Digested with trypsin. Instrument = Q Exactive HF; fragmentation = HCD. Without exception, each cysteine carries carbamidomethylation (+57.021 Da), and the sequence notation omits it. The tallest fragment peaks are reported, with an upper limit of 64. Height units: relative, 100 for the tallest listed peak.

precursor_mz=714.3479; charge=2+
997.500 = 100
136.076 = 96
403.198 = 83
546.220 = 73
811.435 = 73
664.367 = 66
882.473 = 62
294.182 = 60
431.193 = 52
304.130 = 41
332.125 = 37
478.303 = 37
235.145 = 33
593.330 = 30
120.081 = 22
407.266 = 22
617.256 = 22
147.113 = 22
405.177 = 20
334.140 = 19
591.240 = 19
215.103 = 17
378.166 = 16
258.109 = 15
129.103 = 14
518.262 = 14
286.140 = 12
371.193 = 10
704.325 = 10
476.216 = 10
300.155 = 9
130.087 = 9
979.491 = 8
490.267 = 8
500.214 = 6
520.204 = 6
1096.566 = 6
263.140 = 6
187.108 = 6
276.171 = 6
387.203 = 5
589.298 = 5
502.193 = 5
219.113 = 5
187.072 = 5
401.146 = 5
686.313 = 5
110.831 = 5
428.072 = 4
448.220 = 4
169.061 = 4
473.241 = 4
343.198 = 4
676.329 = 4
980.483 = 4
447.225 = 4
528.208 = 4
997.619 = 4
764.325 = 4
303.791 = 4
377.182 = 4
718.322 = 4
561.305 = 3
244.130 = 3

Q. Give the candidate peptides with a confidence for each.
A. (-17.03)-QGYVDAFADALFK (0.99)

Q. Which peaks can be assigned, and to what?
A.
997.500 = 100 y(9)
136.076 = 96 immonium Y
403.198 = 83 a(4)
546.220 = 73 b(5)
811.435 = 73 y(7)
664.367 = 66 y(6)
882.473 = 62 y(8)
294.182 = 60 y(2)
431.193 = 52 b(4)
304.130 = 41 a(3)
332.125 = 37 b(3)
478.303 = 37 y(4)
235.145 = 33 int. YV-CO
593.330 = 30 y(5)
120.081 = 22 immonium F
407.266 = 22 y(3)
617.256 = 22 b(6)
147.113 = 22 y(1)
405.177 = 20 int. DAFA
334.140 = 19 int. DAF
591.240 = 19 ?
215.103 = 17 int. VD
378.166 = 16 int. YVD
258.109 = 15 int. ADA
129.103 = 14 y(1)-H2O
518.262 = 14 ?
286.140 = 12 int. VDA
371.193 = 10 int. ADAL
704.325 = 10 ?
476.216 = 10 ?
300.155 = 9 int. DAL
130.087 = 9 y(1)-NH3
979.491 = 8 y(9)-H2O
490.267 = 8 ?
500.214 = 6 ?
520.204 = 6 ?
1096.566 = 6 y(10)
263.140 = 6 int. YV
187.108 = 6 int. VD-CO
276.171 = 6 y(2)-H2O
387.203 = 5 ?
589.298 = 5 ?
502.193 = 5 ?
219.113 = 5 int. AF
187.072 = 5 int. DA
401.146 = 5 ?
686.313 = 5 ?
110.831 = 5 ?
428.072 = 4 ?
448.220 = 4 ?
169.061 = 4 b(2)
473.241 = 4 ?
343.198 = 4 ?
676.329 = 4 ?
980.483 = 4 ?
447.225 = 4 int. DALF
528.208 = 4 b(5)-H2O
997.619 = 4 ?
764.325 = 4 b(7)
303.791 = 4 ?
377.182 = 4 ?
718.322 = 4 ?
561.305 = 3 ?
244.130 = 3 ?

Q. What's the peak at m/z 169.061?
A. It is b(2) at m/z 169.061: the first 2 residues (QG), charge 1+.

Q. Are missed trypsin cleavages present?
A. It has none.